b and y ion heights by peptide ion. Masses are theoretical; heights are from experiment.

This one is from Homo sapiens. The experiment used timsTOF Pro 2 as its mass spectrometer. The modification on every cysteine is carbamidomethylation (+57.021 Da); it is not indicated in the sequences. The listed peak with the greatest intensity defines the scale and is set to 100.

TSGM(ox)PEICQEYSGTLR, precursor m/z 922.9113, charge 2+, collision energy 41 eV
246.108	46	b3
288.203	31	y2
393.144	100	b4
446.272	31	y4
533.304	43	y5
619.239	39	b6
696.367	40	y6
732.323	70	b7
825.410	48	y7
953.469	29	y8
1020.412	20	b9
1113.499	26	y9
1226.583	35	y10
1355.626	10	y11
1452.679	5	y12

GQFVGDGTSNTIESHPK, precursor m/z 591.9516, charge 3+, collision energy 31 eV
333.156	37	b3
468.257	52	y4
557.280	36	y10^2+
597.299	47	y5
643.305	31	y12^2+
671.815	61	y13^2+
710.383	100	y6
721.350	39	y14^2+
794.884	29	y15^2+
811.431	33	y7
925.474	8	y8
1012.506	13	y9
1342.623	31	y13

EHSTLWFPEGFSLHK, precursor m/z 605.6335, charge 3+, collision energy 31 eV
267.109	20	b2
284.172	15	y2
354.141	15	b3
397.256	14	y3
457.740	10	y8^2+
484.288	18	y4
531.274	17	y9^2+
568.273	66	b5
592.772	18	b10^2+
631.356	12	y5
688.378	54	y6
754.352	84	b6
817.420	33	y7
901.420	22	b7
914.473	100	y8
1061.542	7	y9

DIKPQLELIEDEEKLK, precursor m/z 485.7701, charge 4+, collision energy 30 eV
260.197	13	y2
291.666	100	b5^2+
348.208	99	b6^2+
502.269	72	y8^2+
582.325	83	b5
761.404	76	y6
792.430	44	y13^2+
890.447	61	y7

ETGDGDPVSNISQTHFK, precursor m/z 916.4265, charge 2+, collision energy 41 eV
747.378	100	y6
771.316	62	b8
860.462	82	y7
974.505	56	y8
1061.537	31	y9
1085.475	59	b11
1257.659	46	y11

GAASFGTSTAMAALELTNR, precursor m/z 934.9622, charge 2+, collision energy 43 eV
287.135	73	b4
289.162	86	y2
390.210	100	y3
491.225	62	b6
503.294	80	y4
592.273	78	b7
632.336	80	y5
679.305	63	b8
745.420	91	y6
780.352	65	b9
816.457	55	y7
851.389	61	b10
887.495	80	y8
982.430	65	b11
1018.535	53	y9
1053.467	73	b12
1089.572	63	y10
1124.504	51	b13
1190.620	48	y11
1237.588	33	b14
1277.652	32	y12
1378.699	73	y13
1435.721	67	y14